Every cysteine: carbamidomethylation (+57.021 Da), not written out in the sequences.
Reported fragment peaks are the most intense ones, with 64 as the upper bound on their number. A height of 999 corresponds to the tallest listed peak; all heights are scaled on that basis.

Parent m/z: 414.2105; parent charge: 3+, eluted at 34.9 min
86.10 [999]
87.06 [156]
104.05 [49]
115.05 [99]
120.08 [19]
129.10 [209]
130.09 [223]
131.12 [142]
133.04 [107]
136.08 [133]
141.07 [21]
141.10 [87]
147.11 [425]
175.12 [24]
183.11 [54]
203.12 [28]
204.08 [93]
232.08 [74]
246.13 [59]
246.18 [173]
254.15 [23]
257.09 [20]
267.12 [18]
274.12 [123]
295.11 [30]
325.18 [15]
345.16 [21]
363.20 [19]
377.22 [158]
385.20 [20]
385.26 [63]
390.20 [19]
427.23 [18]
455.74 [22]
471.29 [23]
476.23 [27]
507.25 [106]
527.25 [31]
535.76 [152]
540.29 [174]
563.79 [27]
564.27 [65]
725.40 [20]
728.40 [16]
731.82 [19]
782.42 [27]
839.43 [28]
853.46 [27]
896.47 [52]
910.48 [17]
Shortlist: {"ICANK[GG]YMVK": 0.99}
Modified residues: a diglycine remnant of ubiquitin on K5
Precursor error: -0.6 ppm
Explained intensity: 74%
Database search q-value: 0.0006
Fragment ions: imm. L/I = 86.10; y1 = 147.11; y1-NH3 = 130.09; y1-H2O = 129.10; y4 = 540.29; y2 = 246.18; y3 = 377.22; imm. N = 87.06; imm. Y = 136.08; b2 = 274.12; imm. C(cam) = 133.04; int CA-CO = 204.08; int CA = 232.08; y8++ = 564.27; a2 = 246.13; y6 = 896.47; imm. M = 104.05; int YM = 295.11; y5 = 782.42; b3 = 345.16; int YM-CO = 267.12

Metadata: The sample derives from Mus musculus. Recorded for this sample: material: macrophages; treatment: lipopolysaccharide; extract: K-ε-GG ubiquitin remnant peptide enrichment. Protease for the digest: trypsin. For these measurements the instrument was Q Exactive and fragmentation was done by HCD.